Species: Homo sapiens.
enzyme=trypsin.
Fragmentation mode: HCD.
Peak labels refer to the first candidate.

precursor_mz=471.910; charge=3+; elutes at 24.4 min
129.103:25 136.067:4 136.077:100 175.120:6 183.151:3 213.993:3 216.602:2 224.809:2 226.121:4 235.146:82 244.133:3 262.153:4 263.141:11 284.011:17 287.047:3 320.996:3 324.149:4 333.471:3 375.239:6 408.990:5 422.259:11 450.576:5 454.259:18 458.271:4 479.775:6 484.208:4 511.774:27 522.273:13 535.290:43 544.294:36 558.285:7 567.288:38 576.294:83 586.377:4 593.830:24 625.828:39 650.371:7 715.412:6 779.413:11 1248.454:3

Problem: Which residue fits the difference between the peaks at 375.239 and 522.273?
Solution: The spacing of 147.034 matches methionine (M) with oxidation, whose residue mass is 147.035.

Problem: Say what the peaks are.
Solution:
* 175.12 = y1
* 262.15 = y2
* 375.24 = y3
* 522.27 = y4
* 650.37 = y5
* 779.41 = y6
* 454.26 = y7^2
* 511.77 = y8^2
* 576.29 = y9^2
* 625.83 = y10^2
* 263.14 = b2
* 715.41 = y6-64
* 422.26 = y7-64^2
* 479.78 = y8-64^2
* 544.29 = y9-64^2
* 567.29 = y9-18^2
* 593.83 = y10-64^2
* 235.15 = a2
* 450.58 = parent-64^3
* 244.13 = int. DK
* 136.08 = immonium Y

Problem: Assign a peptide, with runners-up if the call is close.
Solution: YVEDKEKM[Oxidation]LSR (0.99)

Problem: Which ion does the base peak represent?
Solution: The signal at m/z 136.077 corresponds to immonium Y, namely the immonium ion of tyrosine.

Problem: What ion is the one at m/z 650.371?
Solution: The ion y5 gives the peak at m/z 650.371; it corresponds to the last 5 residues (KMLSR), charge 1+.

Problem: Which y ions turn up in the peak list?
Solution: y1, y2, y3, y4, y5, y6, y7, y8, y9 and y10.

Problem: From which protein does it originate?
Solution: Transcription factor IIIB 50 kDa subunit (BRF2, Q9HAW0), residues 193 to 203.